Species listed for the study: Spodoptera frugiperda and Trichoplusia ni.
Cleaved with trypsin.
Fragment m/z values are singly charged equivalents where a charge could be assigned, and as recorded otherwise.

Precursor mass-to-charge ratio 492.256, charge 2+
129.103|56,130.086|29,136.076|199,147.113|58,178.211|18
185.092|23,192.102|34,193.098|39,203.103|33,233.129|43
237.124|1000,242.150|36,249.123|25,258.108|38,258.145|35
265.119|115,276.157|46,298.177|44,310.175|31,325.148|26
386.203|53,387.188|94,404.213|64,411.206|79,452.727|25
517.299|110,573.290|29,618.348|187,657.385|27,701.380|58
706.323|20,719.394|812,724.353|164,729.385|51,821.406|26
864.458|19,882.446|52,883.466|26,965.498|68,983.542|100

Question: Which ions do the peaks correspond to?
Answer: y1 = 147.11 | y2 = 276.16 | y3 = 404.21 | y4 = 517.30 | y5 = 618.35 | y6 = 719.39 | b2 = 265.12 | y1-H2O = 129.10 | y1-NH3 = 130.09 | y2-H2O = 258.15 | y3-H2O = 386.20 | y3-NH3 = 387.19 | y6-H2O = 701.38 | a2 = 237.12 | int TT-H2O = 185.09 | int TT = 203.10 | int LQ = 242.15 | int QE = 258.11 | Y immonium = 136.08

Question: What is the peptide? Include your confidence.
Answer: TYTTLQEK (99%)

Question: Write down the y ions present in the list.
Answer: y1, y2, y3, y4, y5 and y6.